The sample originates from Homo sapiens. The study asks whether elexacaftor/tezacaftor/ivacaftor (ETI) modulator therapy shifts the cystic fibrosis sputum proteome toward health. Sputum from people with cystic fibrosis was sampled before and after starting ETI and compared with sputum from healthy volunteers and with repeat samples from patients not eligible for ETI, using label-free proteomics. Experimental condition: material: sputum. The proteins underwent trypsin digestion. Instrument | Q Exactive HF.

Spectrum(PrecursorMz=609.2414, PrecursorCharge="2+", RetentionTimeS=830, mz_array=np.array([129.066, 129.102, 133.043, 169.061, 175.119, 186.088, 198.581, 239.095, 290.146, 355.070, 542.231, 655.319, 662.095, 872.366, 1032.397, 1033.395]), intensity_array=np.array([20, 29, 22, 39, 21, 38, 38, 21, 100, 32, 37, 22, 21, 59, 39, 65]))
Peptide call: GQC[Carbamidomethyl]GC[Carbamidomethyl]LHDDR
Reliability: firm
Precursor error: -2.5 ppm
Backbone bonds with an ion: 6 of 9
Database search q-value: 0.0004
Neutral mass: 1216.468 Da
Termini: one end was not made by the enzyme
Interpreted peaks: C(cam) immonium at 133.043; b2-NH3 at 169.061; y1 at 175.119; b2 at 186.088; y2 at 290.146; y4 at 542.231; y5 at 655.319; y7 at 872.366; y8 at 1032.397